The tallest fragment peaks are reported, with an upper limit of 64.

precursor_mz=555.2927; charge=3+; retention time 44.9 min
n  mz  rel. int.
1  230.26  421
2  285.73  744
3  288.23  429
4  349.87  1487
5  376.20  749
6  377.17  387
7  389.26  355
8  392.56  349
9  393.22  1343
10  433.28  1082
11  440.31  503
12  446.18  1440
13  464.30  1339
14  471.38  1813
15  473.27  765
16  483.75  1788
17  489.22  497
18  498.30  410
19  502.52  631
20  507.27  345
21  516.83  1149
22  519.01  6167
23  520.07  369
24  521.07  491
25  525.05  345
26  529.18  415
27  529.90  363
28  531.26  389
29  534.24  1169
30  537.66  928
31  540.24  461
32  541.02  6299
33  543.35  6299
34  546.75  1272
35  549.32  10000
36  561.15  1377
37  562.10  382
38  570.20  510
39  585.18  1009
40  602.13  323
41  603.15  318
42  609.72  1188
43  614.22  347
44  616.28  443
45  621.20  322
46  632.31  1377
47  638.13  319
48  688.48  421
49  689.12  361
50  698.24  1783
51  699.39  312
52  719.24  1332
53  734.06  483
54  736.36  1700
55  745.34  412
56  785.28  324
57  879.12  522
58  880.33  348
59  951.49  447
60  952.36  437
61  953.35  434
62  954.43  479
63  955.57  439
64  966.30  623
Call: (tmt)-NQLLSC(cam)SADGTIR
ID confidence: almost certain
Next best: nothing close
Calculated monoisotopic mass: 1662.8562 Da
Bonds covered: 10 of 12
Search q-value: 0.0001
Species: Mus musculus
Measured neutral mass: 1662.856 Da
Order taken from the database: N1-L3
Labelled peaks:
- 288.23: y2
- 389.26: y3
- 393.22: b5^2
- 446.18: y4
- 464.30: b6-H2O^2
- 473.27: b6^2
- 483.75: y9^2
- 516.83: b7^2
- 540.24: y10^2
- 543.35: b8-H2O^2
- 549.32: parent-H2O^3
- 561.15: y5
- 562.10: y5 iso1
- 585.18: b3
- 609.72: b9^2
- 614.22: y6-H2O
- 632.31: y6
- 698.24: b4
- 699.39: b4 iso1
- 719.24: y7
- 736.36: b12-H2O^2
- 745.34: b12^2
- 785.28: b5
- 966.30: y9

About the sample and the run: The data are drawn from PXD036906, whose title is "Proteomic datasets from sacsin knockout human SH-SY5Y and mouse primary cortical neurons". Derived from Mus musculus. Enzyme used for proteolysis: trypsin. Which fragmentation method? CID. Fragment masses are of low resolution, good to about 0.5 m/z.